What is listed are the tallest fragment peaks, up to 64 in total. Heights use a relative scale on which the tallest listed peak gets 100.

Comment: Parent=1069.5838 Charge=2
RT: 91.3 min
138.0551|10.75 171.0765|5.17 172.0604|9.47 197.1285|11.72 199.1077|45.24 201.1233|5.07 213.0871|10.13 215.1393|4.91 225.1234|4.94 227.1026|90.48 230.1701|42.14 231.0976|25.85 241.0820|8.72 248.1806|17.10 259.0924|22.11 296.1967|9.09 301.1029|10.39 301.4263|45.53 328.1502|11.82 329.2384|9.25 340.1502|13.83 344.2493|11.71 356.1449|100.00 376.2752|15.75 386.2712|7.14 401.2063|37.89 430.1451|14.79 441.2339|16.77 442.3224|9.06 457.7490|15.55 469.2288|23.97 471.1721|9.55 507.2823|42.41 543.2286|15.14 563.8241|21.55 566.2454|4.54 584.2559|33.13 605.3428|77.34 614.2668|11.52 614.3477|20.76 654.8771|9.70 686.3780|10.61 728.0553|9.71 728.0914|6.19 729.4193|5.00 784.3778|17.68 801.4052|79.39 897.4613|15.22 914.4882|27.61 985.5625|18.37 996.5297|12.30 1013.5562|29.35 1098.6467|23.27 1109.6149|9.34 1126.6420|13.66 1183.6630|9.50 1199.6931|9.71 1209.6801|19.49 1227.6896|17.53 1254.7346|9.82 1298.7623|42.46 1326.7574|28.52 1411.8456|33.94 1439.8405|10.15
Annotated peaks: 231.0976 y2 +DP | 386.2712 b1 +[TMT6plex]-R | 686.3780 b4 +GNE | 801.4052 b5 +D | 914.4882 b6 +I | 1013.5562 b7 +V | 1126.6420 b8 +I | 563.8241 b8 2+ | 1227.6896 b9 +T | 614.3477 b9 2+ | 1326.7574 b10 +V | 1439.8405 b11 +I | 213.0871 y2-H2O | 584.2559 y5-H2O | 784.3778 b5-NH3 | 897.4613 b6-NH3 | 996.5297 b7-NH3 | 1109.6149 b8-NH3 | 1209.6801 b9-H2O | 605.3428 b9-H2O 2+ | 654.8771 b10-H2O 2+ | 985.5625 a7 | 1098.6467 a8 | 1199.6931 a9 | 1298.7623 a10 | 1411.8456 a11 | 356.1449 int(PEE) | 469.2288 int(IPEE) | 230.1701 tag ion
Sequence: [TMT6plex]-RGNEDIVITVIPEEIDP
Certainty: secure, 99%
Other possibilities: none
Theoretical neutral mass: 2137.1470 Da
Mass error: +2.8 ppm
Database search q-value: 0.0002
From protein: Serine protease HTRA1 (Htra1, Q9R118)

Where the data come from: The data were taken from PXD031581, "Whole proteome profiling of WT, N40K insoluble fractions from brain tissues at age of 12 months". The sample material stems from Mus musculus. Sample details: run type: fraction series; material: hippocampus; time: 12 months of age; extract: RIPA-insoluble fraction (8 M urea, 2% SDS); tmt mix: wild type and N40K transgenic; fraction: 25. Protein cleavage by trypsin. Setup: Q Exactive HF, HCD.